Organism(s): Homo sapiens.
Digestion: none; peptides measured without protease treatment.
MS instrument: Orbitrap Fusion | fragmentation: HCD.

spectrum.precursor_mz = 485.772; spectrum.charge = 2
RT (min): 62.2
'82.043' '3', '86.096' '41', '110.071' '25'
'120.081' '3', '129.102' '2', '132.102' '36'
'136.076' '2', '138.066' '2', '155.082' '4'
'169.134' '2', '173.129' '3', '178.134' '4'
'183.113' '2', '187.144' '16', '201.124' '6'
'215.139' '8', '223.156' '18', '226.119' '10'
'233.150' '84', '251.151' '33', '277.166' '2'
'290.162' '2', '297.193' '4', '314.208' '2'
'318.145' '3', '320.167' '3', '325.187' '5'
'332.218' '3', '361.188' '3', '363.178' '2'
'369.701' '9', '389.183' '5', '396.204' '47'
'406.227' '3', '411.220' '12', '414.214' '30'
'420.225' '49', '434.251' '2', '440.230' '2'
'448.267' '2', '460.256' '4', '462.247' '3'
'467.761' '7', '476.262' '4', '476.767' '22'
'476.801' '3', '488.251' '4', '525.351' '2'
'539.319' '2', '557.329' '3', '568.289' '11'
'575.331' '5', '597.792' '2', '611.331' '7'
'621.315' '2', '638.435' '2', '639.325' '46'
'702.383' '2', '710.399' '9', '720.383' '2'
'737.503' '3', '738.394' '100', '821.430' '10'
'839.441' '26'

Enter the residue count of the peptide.
9 residues long.

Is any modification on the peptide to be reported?
No modification to report.

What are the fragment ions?
132.10: y1 +I; 233.15: y2 +T; 332.22: y3 +V; 557.33: y6 +PGA; 251.15: b2 +HL; 414.21: b3 +Y; 568.29: b5 +PG; 639.33: b6 +A; 320.17: b6++; 738.39: b7 +V; 369.70: b7++; 839.44: b8 +T; 420.23: b8++; 215.14: y2-H2O; 314.21: y3-H2O; 539.32: y6-H2O; 702.38: y7-H2O; 396.20: b3-H2O; 621.32: b6-H2O; 821.43: b8-H2O; 411.22: b8-H2O++; 223.16: a2; 611.33: a6; 710.40: a7; 476.77: prec-H2O++; 155.08: internal-PG; 173.13: internal-VT-CO; 183.11: internal-VT-H2O; 201.12: internal-VT; 226.12: internal-PGA; 318.15: internal-YPG; 325.19: internal-PGAV; 389.18: internal-YPGA; 86.10: imm. L/I; 110.07: imm. H; 136.08: imm. Y

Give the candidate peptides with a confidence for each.
HLYPGAVTI (secure)

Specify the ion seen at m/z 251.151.
The signal at m/z 251.151 is annotated b2: the first 2 residues (HL), charge 1+.